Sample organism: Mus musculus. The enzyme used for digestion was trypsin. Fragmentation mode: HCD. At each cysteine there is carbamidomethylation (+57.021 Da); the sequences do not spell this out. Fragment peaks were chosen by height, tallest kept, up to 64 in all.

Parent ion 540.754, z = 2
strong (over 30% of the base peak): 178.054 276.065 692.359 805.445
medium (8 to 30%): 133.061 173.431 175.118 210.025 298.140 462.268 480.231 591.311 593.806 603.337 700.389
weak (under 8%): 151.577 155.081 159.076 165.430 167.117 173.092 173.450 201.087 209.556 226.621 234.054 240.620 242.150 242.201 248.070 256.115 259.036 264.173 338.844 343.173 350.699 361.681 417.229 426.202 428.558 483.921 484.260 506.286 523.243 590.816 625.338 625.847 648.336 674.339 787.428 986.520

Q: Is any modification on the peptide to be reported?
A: The answer is no.

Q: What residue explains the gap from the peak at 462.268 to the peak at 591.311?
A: The match is glutamate (E): gap 129.043, residue mass 129.043.

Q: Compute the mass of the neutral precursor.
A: Neutral mass: 1079.493 Da; formula: (m/z − 1.00728) × 2.

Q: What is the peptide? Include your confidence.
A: DCITESSLR
Estimated probability: 99%
Close rivals: none close

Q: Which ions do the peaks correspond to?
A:
692.359: y6
805.445: y7
276.065: b2
591.311: y5
462.268: y4
175.118: y1
248.070: a2
787.428: y7-H2O

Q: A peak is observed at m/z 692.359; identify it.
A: The peak at m/z 692.359 is y6: the last 6 residues (TESSLR), charge 1+.

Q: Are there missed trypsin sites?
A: No missed cleavages.